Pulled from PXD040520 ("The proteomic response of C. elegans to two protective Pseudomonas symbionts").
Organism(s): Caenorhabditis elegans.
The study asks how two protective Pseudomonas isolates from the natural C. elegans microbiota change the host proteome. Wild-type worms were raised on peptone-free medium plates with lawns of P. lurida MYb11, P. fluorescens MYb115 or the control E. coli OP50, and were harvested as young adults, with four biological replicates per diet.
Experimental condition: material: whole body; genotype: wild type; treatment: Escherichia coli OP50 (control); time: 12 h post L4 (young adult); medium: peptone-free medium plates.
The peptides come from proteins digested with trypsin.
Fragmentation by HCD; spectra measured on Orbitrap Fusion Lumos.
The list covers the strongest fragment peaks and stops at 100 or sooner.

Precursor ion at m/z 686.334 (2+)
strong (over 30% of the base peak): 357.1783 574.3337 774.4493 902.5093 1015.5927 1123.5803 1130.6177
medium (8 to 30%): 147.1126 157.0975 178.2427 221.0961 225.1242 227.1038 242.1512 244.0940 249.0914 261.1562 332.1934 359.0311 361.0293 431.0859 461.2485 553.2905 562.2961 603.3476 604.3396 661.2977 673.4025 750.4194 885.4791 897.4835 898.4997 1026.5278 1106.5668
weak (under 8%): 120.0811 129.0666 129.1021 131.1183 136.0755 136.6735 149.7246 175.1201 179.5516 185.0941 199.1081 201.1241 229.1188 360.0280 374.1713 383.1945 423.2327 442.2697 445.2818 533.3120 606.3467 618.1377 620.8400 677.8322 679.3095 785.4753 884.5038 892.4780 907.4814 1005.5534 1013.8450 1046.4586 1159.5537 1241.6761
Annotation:
- 147.11: y1 +K
- 261.16: y2 +N
- 332.19: y3 +A
- 445.28: y4 +I
- 603.35: y6 +GT
- 750.42: y7 +F
- 897.48: y8 +F
- 1026.53: y9 +E
- 1123.58: y10 +P
- 562.30: y10++
- 249.09: b2 +M[+15.9949]T
- 129.10: y1-H2O
- 553.29: y10-H2O++
- 185.09: b2-CH4SO
- 221.10: a2
- 374.17: int(PEF)
- 679.31: int(PEFFGT)
- 120.08: Imm-F
Potential peptides:
- M[+15.9949]TPEFFGTIANK (99%)
Modifications: oxidation on M1
Elemental formula: C62H94N14O19S
Explained intensity: 27%
Cleavages seen: 9 of 11
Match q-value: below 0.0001
Taxon: Caenorhabditis elegans
Looks chimeric with: IQDLQTVLGQTR, 2+, precursor 686.38. Ions: y1 175.12, b2 242.15, b3 357.18, y4 461.25, y5 574.33, y6 673.40, y7 774.45, y8 902.51, y9 1015.59, y10 1130.62